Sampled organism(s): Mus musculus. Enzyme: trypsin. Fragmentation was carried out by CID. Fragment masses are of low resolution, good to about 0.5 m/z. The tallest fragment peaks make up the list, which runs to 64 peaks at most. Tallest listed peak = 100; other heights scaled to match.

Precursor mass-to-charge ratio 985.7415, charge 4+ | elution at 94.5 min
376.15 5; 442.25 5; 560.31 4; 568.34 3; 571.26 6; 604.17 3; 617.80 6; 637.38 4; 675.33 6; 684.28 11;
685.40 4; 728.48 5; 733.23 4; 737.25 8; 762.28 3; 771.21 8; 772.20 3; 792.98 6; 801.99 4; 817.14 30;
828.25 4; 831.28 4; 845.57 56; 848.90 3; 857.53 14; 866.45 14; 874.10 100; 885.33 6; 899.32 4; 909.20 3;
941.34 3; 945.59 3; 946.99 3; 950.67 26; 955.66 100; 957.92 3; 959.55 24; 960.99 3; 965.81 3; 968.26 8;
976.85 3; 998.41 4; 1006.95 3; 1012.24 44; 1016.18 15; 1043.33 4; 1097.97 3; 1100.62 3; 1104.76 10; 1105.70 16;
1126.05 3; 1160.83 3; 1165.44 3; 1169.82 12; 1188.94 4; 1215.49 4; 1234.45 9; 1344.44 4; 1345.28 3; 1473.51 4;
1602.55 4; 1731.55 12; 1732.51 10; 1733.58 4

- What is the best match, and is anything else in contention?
  [+229.1629]-LVELSGGTGGDEEEEWLYGGPWDVHVHSDLAK[+229.1629]
Certainty: very high

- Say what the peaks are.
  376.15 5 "y1"; 442.25 5 "b2"; 560.31 4 "y3"; 568.34 3 "y8^2"; 571.26 6 "b3"; 604.17 3 "?"; 617.80 6 "y9^2"; 637.38 4 "?"; 675.33 6 "?"; 684.28 11 "b4";
685.40 4 "b4+i"; 728.48 5 "?"; 733.23 4 "?"; 737.25 8 "?"; 762.28 3 "y5"; 771.21 8 "b5"; 772.20 3 "b5+i"; 792.98 6 "?"; 801.99 4 "?"; 817.14 30 "y12^2 or y19-H2O^3";
828.25 4 "b6"; 831.28 4 "?"; 845.57 56 "y13^2"; 848.90 3 "?"; 857.53 14 "a7 or b15-H2O^2"; 866.45 14 "b15^2 or y20^3"; 874.10 100 "y14^2"; 885.33 6 "b7"; 899.32 4 "y6"; 909.20 3 "?";
941.34 3 "?"; 945.59 3 "?"; 946.99 3 "?"; 950.67 26 "b16-H2O^2 or b16-NH3^2"; 955.66 100 "y15^2"; 957.92 3 "?"; 959.55 24 "b16^2"; 960.99 3 "?"; 965.81 3 "?"; 968.26 8 "?";
976.85 3 "?"; 998.41 4 "y7"; 1006.95 3 "b17-H2O^2"; 1012.24 44 "y16^2"; 1016.18 15 "b17^2"; 1043.33 4 "b9"; 1097.97 3 "?"; 1100.62 3 "b10"; 1104.76 10 "y17^2"; 1105.70 16 "?";
1126.05 3 "b19^2"; 1160.83 3 "?"; 1165.44 3 "?"; 1169.82 12 "y18^2"; 1188.94 4 "?"; 1215.49 4 "b11"; 1234.45 9 "y9"; 1344.44 4 "?"; 1345.28 3 "?"; 1473.51 4 "b13";
1602.55 4 "b14"; 1731.55 12 "b15"; 1732.51 10 "b15+i"; 1733.58 4 "?"

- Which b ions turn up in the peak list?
  b2, b3, b4, b5, b6, b7, b9, b10, b11, b13, b14, b15, b16, b17 and b19.

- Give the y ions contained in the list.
  y1, y3, y5, y6, y7, y8, y9, y13, y14, y15, y16, y17 and y18.

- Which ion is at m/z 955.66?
  At m/z 955.66 the ion is y15^2, which denotes the last 15 residues (YGGPWDVHVHSDLAK), charge 2+.

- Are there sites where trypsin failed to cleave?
  No.